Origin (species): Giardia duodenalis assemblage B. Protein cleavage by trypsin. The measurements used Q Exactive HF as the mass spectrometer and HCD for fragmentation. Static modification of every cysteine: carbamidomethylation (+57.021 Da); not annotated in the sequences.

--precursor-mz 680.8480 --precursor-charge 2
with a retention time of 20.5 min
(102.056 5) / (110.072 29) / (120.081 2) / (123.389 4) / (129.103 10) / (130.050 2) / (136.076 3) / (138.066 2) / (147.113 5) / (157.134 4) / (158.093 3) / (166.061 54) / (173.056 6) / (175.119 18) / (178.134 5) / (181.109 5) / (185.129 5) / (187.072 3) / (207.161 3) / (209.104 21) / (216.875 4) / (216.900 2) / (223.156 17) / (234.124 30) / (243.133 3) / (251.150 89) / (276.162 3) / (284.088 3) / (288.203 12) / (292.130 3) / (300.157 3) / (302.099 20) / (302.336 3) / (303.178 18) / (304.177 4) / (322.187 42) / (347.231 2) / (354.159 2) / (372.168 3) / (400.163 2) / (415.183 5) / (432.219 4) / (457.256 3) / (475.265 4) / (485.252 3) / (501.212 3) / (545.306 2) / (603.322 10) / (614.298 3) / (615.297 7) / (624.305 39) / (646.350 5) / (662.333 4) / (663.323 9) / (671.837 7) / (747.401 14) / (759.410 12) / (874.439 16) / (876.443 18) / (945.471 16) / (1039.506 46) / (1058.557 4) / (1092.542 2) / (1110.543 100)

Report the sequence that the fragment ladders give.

Charge 2+ and m/z 680.8480 put the neutral mass of the precursor at 1359.681 Da.

Here is the y series, read from the C-terminus and starting from water plus a proton (19.018):
y1 175.119: +156.101 = R
y2 303.178: +128.059 = Q
y3 432.219: +129.041 = E
y4 545.306: +113.087 = L/I
y5 646.350: +101.044 = T
y6 747.401: +101.051 = T
y7 876.443: +129.042 = E
y8 1039.506: +163.063 = Y
y9 1110.543: +71.037 = A
Interval from the last y ion to the full peptide (MH+): 250.15 = a gap consistent with H + L/I

The b ions, taken from the N-terminus, build up from a proton (1.007):
b2 251.150: +250.143 = a gap consistent with H + L/I
b3 322.187: +71.037 = A
b4 485.252: +163.065 = Y
b5 614.298: +129.046 = E

Reading, N- to C-terminus: [gap 250.143]AYETTLEQR (unresolved stretches are given as masses). Any L could be I.

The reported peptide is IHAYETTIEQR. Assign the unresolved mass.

250.143: IH, 250.143 by calculation
Whole peptide: calculated 1359.678 Da, measured 1359.681.

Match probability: 0.99
Fragment assignments:
  175.119 y1
  303.178 y2
  432.219 y3
  545.306 y4
  646.350 y5
  747.401 y6
  876.443 y7
  1039.506 y8
  1110.543 y9
  624.305 y10^2
  251.150 b2
  322.187 b3
  485.252 b4
  614.298 b5
  158.093 y1-17
  1092.542 y9-18
  615.297 y10-18^2
  304.177 b3-18
  223.156 a2
  457.256 a4
  671.837 precursor-18^2
  181.109 internal HA-28
  209.104 internal HA
  243.133 internal IE
  372.168 internal HAY
  501.212 internal HAYE
  102.056 immonium E
  110.072 immonium H
  136.076 immonium Y
Probably mixed in: DGELADGVQAQTR, charge 2, m/z 680.33; its peaks: b2 173.056, b3 302.099, b4 415.183, y4 475.265, y5 603.322, y7 759.410, y8 874.439, y9 945.471, y10 1058.557